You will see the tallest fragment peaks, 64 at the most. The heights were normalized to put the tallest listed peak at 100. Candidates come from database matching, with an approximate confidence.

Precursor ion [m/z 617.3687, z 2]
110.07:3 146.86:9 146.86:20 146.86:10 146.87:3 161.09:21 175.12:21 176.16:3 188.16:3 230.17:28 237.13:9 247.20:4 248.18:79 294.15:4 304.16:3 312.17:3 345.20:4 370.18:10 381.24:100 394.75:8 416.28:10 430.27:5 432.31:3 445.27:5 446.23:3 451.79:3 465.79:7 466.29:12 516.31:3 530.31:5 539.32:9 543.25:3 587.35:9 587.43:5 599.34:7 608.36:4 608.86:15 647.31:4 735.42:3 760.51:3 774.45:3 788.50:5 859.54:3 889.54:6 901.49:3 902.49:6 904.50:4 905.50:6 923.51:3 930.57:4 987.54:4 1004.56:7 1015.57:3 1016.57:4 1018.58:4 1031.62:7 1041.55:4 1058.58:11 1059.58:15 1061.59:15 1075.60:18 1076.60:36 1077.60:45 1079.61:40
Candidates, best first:
#1 (tmt)-K(tmt)SNAAER	strong
Modifications: a TMT 6/10/11-plex tag on the N-terminus and a TMT 6/10/11-plex tag on K1 | Share of listed intensity explained: 17% | Bonds covered: 5 of 6 | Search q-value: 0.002 | From protein: HLA class II histocompatibility antigen, DR alpha chain (HLA-DRA, P01903) | Measured neutral mass: 1232.723 Da | Order taken from the database: S2-N3
Fragment matches: y1+ (175.12); whole tag (230.17); y2+ (304.16); b4++ (430.27); y4+ (446.23); b5++ (465.79); b6++ (530.31); y5-NH3+ (543.25); b1+ (587.43); precursor-H2O++ (608.36); precursor-NH3++ (608.86); y6+ (647.31); a3+ (760.51); b3+ (788.50); b4+ (859.54); b5+ (930.57)

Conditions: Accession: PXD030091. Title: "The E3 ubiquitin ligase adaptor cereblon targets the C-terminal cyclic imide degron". Organisms in this study: Homo sapiens and Bos taurus. The sample: strain: MM.1S; material: cells. Enzyme: trypsin. Fragmentation was carried out by HCD, with Orbitrap Fusion Lumos as the instrument.